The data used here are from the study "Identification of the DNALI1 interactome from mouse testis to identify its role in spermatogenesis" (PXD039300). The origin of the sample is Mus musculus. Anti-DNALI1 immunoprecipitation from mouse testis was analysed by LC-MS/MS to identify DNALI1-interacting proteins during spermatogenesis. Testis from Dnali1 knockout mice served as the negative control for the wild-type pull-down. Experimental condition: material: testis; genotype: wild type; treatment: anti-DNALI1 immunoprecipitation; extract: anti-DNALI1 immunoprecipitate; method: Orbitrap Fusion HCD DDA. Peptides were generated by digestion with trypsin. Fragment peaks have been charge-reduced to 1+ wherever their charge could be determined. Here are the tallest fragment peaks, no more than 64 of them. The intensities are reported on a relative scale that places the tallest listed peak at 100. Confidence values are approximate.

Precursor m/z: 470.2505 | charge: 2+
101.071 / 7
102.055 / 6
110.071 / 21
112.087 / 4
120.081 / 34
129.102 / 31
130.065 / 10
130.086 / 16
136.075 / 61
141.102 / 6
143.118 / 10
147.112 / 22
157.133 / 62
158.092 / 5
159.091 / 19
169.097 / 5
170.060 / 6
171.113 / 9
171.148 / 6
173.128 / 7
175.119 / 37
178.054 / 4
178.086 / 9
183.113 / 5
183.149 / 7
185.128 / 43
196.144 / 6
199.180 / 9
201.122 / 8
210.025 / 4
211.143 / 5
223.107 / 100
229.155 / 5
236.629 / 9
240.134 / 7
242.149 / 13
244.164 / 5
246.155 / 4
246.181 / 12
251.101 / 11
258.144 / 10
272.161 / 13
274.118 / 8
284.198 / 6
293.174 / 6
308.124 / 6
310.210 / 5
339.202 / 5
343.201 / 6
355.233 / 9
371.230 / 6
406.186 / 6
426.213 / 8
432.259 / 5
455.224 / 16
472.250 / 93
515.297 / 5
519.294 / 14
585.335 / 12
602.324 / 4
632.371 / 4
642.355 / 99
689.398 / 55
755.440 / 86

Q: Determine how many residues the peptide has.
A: Residues: 8.

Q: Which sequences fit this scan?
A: SYGISWVK
P(correct): 99%

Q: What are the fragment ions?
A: y1-18 = 129.10, y1-17 = 130.09, imm Y = 136.08, y1 = 147.11, imm W = 159.09, a2 = 223.11, y2-17 = 229.16, int GIS-18 = 240.13, y2 = 246.18, b2 = 251.10, int GIS = 258.14, b3 = 308.12, y3 = 432.26, y4 = 519.29, y5 = 632.37, y6 = 689.40